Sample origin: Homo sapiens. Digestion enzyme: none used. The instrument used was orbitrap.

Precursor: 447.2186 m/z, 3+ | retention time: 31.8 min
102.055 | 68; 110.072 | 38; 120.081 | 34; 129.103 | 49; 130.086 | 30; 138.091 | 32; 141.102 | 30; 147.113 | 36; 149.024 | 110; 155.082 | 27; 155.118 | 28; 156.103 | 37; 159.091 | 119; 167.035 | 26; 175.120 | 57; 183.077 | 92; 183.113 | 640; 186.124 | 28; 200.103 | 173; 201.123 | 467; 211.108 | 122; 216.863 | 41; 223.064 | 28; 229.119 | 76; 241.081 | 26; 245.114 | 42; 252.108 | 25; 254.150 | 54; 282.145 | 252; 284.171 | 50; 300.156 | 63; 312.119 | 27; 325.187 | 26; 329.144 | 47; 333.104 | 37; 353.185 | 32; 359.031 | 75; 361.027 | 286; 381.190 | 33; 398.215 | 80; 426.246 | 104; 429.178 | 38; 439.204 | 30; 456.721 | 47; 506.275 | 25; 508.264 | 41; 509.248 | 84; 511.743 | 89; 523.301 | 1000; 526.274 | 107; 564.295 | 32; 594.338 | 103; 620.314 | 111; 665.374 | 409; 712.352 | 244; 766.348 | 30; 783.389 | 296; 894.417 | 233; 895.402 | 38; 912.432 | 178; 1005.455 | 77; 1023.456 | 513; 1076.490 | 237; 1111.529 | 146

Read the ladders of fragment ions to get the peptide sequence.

In neutral form, the 3+ precursor at m/z 447.2186 has a mass of 1338.634 Da.

We read the y series from the C-terminus, starting from water plus a proton (19.018):
y1 147.113: +128.095 = K
y2 284.171: +137.058 = H
y3 398.215: +114.044 = N
y4 526.274: +128.059 = Q
y5 712.352: +186.078 = W
y6 783.389: +71.037 = A
y7 912.432: +129.043 = E
y9 1111.529: +199.097 = tentatively A + Q, order unknown
Whole peptide (MH+) minus the last y ion: 228.11 = tentatively D + L/I, or E + V, or M + P, order unknown

The b-ion series, read from the N-terminus, with a start of 1.007 (one proton):
b2 229.119: +228.112 = tentatively D + L/I, or E + V, or M + P, order unknown
b3 300.156: +71.037 = A

From b 300.156, y 912.432 and the neutral mass: 128.06 = Q

Reading, N- to C-terminus: [gap 228.112]AQEAWQNHK (unresolved stretches are given as masses).

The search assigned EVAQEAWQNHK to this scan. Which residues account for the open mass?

- EV: calculated 228.111, observed 228.112
The whole peptide comes to 1338.632 Da, against 1338.634 measured.

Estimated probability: 0.99
Explained peaks: a1 = 102.055 | imm H = 110.072 | y1-H2O = 129.103 | y1-NH3 = 130.086 | y1 = 147.113 | imm W = 159.091 | internal AQ = 200.103 | a2 = 201.123 | b2-H2O = 211.108 | b2 = 229.119 | internal NH = 252.108 | b3-H2O = 282.145 | y2 = 284.171 | b3 = 300.156 | internal AQE = 329.144 | y3-NH3 = 381.190 | y3 = 398.215 | y7++ = 456.721 | y4-H2O = 508.264 | y4-NH3 = 509.248 | y8-H2O++ = 511.743 | y4 = 526.274 | y5 = 712.352 | y6 = 783.389 | y7-H2O = 894.417 | y7-NH3 = 895.402 | y7 = 912.432 | y8-NH3 = 1023.456 | y9 = 1111.529